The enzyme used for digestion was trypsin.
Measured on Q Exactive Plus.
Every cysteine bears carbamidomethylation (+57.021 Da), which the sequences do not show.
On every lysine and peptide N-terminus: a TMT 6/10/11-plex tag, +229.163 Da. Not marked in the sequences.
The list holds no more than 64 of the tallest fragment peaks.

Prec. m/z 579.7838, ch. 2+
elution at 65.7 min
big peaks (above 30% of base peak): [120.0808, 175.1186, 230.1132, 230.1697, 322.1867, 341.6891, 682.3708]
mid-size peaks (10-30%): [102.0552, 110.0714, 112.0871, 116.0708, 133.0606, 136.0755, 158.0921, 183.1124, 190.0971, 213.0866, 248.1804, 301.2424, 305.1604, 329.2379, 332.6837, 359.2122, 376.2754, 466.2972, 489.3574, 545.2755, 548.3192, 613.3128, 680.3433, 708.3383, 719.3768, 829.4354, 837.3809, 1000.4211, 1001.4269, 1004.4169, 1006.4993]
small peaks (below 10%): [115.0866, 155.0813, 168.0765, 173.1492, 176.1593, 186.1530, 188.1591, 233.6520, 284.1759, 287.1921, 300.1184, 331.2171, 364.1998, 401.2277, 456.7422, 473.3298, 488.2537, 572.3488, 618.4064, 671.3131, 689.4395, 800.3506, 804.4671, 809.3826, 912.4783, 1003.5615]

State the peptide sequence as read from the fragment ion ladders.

Precursor m/z 579.7838, charge 2+, neutral mass 1157.553 Da.

Start at 19.018 (water plus a proton) and follow the y series from the C-terminus:
y1 175.1186: +156.1008 = R
y2 322.1867: +147.0681 = F
y 671.3131: +349.1264 = a gap (could be W + Y, in either order)
y 800.3506: +129.0375 = E
Last y ion to MH+: 358.21 = E with the terminal +229.16

b ions, from the N-terminus, starting at a proton (1.007):
b1 359.2122: +358.2049 = E with the terminal +229.16
b2 488.2537: +129.0415 = E
b3 545.2755: +57.0218 = G
b4 708.3383: +163.0628 = Y
b5 837.3809: +129.0426 = E
What is left from the last b ion to MH+ less water: 303.17 = a gap (could be F + R, in either order)

matched_peptide = EEGYEFR; calculated_mass = 1157.556 Da.

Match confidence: 99%
Marked peaks:
imm(E): 102.0552
imm(R-NH3): 112.0871
imm(F): 120.0808
imm(Y): 136.0755
y1-NH3: 158.0921
y1: 175.1186
cleaved tag: 230.1697
y2-NH3: 305.1604
y2: 322.1867
a1: 331.2171
b1: 359.2122
b2: 488.2537
b3: 545.2755
y5: 671.3131
a4: 680.3433
b4: 708.3383
y6: 800.3506
a5: 809.3826
b5: 837.3809